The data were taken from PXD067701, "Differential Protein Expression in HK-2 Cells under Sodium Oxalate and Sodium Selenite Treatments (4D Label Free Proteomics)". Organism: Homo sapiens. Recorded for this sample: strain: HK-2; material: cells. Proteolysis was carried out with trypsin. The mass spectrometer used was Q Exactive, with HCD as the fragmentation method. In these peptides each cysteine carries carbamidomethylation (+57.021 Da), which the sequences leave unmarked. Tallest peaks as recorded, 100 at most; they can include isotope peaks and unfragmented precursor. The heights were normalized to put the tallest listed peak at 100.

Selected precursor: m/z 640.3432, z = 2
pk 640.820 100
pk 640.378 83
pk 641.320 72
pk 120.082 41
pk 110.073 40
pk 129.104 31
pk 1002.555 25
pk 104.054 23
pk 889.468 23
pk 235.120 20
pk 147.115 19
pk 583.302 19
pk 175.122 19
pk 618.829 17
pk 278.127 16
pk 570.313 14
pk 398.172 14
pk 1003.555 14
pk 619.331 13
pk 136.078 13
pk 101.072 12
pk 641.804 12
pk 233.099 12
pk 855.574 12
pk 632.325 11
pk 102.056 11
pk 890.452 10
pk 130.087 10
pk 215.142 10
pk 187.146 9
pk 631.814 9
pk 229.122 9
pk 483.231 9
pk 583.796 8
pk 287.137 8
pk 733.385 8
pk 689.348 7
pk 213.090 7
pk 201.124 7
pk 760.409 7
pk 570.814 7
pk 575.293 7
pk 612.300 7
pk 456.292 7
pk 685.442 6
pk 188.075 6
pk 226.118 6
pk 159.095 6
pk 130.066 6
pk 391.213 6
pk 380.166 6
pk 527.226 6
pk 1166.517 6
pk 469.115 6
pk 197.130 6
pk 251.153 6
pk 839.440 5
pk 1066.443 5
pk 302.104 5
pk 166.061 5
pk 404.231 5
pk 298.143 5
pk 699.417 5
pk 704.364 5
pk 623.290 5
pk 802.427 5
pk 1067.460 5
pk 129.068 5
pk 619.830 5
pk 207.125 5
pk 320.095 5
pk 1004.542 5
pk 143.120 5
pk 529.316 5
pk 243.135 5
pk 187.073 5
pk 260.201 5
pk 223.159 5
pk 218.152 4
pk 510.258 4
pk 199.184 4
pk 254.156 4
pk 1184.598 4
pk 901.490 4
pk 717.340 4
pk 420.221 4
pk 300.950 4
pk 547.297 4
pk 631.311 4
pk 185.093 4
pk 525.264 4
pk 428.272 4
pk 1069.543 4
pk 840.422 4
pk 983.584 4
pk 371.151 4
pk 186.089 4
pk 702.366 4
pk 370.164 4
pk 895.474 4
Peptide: [Carbamyl]-PHLENVVLCR
Conf.: fairly confident, 85%
PTMs: carbamylation on the N-terminus | Formula: C54H90N18O16S | Theoretical neutral mass: 1278.6503 Da | Explained intensity: 18% | Bond coverage: 6 of 9 | From protein: Origin recognition complex subunit 5 (ORC5, O43913) | Species: Homo sapiens | Observed mass: 1278.672 Da | Stretches of unproven order: N5-V6, V7-C9
Fragment ions: 110.073 is imm(H) | 1002.555 is y8 | 889.468 is y7 | 175.122 is y1 | 278.127 is b2 | 570.313 is y9++ | 1003.555 is y8 iso1 | 102.056 is imm(E) | 631.814 is prec-NH3++ | 733.385 is b6 | 760.409 is y6 | 570.814 is y9++ iso1 | 391.213 is b3 | 547.297 is y4